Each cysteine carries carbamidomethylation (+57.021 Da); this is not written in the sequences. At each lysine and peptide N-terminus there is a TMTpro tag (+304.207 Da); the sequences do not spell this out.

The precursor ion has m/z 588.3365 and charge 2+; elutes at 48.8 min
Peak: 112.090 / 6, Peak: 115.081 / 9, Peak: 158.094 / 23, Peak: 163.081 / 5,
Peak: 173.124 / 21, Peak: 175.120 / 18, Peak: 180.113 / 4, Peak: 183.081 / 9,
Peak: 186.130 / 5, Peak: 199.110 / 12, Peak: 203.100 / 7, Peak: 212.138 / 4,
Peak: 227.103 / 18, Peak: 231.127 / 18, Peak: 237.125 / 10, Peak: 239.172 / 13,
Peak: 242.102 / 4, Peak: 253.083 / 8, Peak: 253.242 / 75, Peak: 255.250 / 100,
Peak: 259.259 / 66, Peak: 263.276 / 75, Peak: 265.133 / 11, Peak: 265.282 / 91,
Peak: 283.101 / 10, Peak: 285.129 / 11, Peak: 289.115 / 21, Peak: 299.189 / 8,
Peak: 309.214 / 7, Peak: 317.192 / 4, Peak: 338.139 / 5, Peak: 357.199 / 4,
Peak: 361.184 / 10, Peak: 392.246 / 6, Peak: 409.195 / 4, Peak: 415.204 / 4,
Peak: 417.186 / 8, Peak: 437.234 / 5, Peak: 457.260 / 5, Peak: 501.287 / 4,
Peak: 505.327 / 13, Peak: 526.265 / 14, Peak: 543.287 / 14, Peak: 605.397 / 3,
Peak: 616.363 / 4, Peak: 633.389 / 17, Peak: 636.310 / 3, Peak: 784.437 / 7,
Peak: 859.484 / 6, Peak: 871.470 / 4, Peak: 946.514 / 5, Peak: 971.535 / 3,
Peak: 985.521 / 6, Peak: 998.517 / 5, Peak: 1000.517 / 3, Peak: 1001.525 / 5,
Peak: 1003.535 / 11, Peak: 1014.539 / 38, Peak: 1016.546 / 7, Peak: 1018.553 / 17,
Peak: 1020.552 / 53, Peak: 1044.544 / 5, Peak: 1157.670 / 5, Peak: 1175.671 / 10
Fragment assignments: 158.09 y1-NH3, 175.12 y1, 633.39 b3, 543.29 y5, 526.27 y5-NH3, 505.33 b2, 1175.67 precursor, 784.44 y7, 392.25 b1, 859.48 b5, 317.19 y3, 616.36 b3-NH3, 605.40 a3
Peptide candidates:
1. SLQPEAAR | 55%
2. none of these | 45%
Observed mass: 1174.658 Da

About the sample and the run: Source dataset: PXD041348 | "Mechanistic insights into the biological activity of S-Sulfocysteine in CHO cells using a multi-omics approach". The material is from Cricetulus griseus. Experimental condition: run type: fraction series; strain: CHO-K1 GS; material: cells; extract: tryptic peptides, high pH reversed-phase fraction; fraction: fraction 2. Digestion was done with trypsin. The mass spectrometer was timsTOF Pro.